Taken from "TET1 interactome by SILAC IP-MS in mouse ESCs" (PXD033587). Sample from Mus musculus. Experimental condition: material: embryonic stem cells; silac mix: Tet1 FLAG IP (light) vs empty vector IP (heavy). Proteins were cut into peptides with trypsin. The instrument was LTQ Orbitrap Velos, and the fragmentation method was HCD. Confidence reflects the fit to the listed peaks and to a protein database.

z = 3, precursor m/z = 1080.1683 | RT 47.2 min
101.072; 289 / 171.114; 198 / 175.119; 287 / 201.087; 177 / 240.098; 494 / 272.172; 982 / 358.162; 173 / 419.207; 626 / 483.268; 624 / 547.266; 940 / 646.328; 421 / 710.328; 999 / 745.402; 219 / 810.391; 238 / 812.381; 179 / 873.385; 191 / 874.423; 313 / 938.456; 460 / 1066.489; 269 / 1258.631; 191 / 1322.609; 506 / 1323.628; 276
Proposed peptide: VAEDLESEGLM(+15.99)AEEVQAVQQQEVYGAM(+15.99)PR
Confidence: 90%
Modifications: oxidation on M11 and oxidation on M27 | Chemical formula: C135H216N36O52S2 | Error: +0.8 ppm | Bonds covered: 9 of 28 | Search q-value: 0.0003 | Protein: Spectrin alpha chain, non-erythrocytic 1 (Sptan1, P16546) | Residues: 1153-1181 | Protein's organism: Mus musculus | Observed mass: 3237.483 Da
Peak labels: immonium Q 101.072; b2 171.114; y1 175.119; internal-AE 201.087; y2 272.172; internal-EDL 358.162; y3 419.207; y5-64 483.268; y5 547.266; y6-64 646.328; y6 710.328; y7-64 745.402; b8 873.385; y9 1066.489; y11 1322.609